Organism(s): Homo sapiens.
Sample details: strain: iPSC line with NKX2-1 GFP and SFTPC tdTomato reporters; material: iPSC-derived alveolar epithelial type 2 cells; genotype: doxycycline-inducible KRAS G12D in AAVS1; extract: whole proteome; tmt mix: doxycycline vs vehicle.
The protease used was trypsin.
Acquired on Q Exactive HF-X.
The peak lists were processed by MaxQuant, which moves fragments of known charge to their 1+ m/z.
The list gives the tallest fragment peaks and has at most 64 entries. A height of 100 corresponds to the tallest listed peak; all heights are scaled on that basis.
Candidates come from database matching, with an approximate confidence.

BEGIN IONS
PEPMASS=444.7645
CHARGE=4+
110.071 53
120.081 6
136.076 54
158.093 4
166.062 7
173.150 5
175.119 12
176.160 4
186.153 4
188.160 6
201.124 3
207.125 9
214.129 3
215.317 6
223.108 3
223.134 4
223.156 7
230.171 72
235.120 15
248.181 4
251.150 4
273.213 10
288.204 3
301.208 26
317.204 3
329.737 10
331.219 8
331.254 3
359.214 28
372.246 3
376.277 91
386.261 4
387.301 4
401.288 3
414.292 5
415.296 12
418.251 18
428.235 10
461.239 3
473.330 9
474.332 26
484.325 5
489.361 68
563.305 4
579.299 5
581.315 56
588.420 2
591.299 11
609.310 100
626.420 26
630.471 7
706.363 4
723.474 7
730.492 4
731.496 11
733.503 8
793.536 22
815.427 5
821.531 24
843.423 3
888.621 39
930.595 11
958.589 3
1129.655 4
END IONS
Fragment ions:
230.171: tag ion
136.076: imm Y
110.071: imm H
301.208: b1+
821.531: b3+
793.536: a3+
175.119: y1+
930.595: a4+
273.213: a1+
329.737: b2++
630.471: a2+
484.325: y4-CH4SO+
158.093: y1-NH3+
1129.655: b6+
958.589: b4+
401.288: y3+
288.204: y2+
Call: [TMT6plex]-AK[TMT6plex]YHGNVM[Oxidation]LLR (almost certain)
Modifications: a TMT 6/10/11-plex tag on the N-terminus, a TMT 6/10/11-plex tag on K2 and oxidation on M8
Chemical formula: C74[13C]8H136N20[15N]2O19S
Calculated monoisotopic mass: 1775.0282 Da
Matched intensity: 32%
Bonds covered: 8 of 10
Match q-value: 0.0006
Protein: Fatty acid synthase (FASN, P49327)
Organism: Homo sapiens